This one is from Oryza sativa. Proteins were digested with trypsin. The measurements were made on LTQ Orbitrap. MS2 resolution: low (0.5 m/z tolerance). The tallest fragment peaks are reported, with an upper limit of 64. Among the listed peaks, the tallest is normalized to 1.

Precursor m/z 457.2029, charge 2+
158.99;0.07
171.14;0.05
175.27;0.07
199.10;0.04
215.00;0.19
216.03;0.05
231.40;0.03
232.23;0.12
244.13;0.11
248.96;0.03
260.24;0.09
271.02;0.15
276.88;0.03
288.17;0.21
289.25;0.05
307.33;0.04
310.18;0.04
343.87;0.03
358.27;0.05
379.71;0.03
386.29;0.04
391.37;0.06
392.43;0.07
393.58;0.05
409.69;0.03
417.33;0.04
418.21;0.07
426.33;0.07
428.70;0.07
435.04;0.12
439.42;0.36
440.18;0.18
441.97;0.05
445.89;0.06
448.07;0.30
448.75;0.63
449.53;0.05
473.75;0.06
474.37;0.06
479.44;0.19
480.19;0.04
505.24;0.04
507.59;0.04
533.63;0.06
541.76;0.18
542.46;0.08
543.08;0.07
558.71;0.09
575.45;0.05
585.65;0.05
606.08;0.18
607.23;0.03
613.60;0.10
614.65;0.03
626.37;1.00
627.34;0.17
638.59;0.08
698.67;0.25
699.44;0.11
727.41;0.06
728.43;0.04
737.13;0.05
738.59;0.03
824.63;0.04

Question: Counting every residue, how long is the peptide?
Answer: Residues: 7.

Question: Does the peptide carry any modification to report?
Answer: The answer is yes: carbamidomethylation on C5.

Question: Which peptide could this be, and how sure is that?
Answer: WTFSC[Carbamidomethyl]GR (99%)

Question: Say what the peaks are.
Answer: y1 175.27; y2 232.23; a2 260.24; b2 288.17; y3 392.43; b3-H2O 417.33; b3 435.04; precursor-H2O++ 448.07; y4 479.44; y5 626.37; y5 iso1 627.34; y6 727.41

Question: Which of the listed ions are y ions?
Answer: y1, y2, y3, y4, y5 and y6.

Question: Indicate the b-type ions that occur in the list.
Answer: b2 and b3.

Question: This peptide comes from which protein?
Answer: Eukaryotic translation initiation factor 4E-1 (eIF4E, P48599), residues 131 to 137.

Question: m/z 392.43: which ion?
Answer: m/z 392.43 = y3; the last 3 residues (CGR), charge 1+.